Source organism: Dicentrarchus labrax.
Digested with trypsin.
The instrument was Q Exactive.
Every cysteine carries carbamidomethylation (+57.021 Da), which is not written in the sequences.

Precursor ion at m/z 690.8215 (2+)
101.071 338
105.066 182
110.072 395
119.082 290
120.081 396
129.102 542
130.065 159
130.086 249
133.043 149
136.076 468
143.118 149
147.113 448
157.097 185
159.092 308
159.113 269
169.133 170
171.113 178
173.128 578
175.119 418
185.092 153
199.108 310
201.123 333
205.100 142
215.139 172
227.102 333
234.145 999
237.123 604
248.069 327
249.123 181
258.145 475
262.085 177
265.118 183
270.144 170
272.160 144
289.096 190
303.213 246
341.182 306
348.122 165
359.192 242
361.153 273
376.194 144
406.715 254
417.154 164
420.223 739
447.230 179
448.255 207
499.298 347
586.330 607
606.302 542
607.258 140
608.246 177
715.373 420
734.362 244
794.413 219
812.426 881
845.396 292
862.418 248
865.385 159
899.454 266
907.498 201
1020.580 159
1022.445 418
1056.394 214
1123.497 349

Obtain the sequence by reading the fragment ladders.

For the precursor at m/z 690.8215 in charge state 2+, the neutral mass is 1379.628 Da.

y ladder, starting at 19.018 for water plus a proton, read from the C-terminus:
y1 147.113: +128.095 = K
y2 234.145: +87.032 = S
y3 420.223: +186.078 = W
y4 606.302: +186.079 = W
y5 734.362: +128.060 = Q
y6 862.418: +128.056 = Q
y7 1022.445: +160.027 = C(+57.02)
y8 1123.497: +101.052 = T
From the last y ion to the whole peptide (MH+): 257.14 = a mass that would fit E + K, or R + T

b ladder from the N-terminus, baseline proton = 1.007:
b? 258.145: +257.138 = a mass that would fit E + K, or R + T
b? 359.192: +101.047 = T

Together the steps give {257.138}TCQQWWSK, with each open stretch written as its mass.

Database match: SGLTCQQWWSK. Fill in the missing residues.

257.138 = SGL (calculated 257.138)
The peptide's calculated mass is 1379.629 Da.

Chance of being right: 99%
Assignments:
y1+	147.113
y2+	234.145
y3+	420.223
y4+	606.302
y5+	734.362
y6+	862.418
y7+	1022.445
y8+	1123.497
b3+	258.145
b4+	359.192
y1-H2O+	129.102
y1-NH3+	130.086
y6-NH3+	845.396
b4-H2O+	341.182
internal GLT	272.160
internal CQQ	417.154
imm(Q)	101.071
imm(C(cam))	133.043
imm(W)	159.092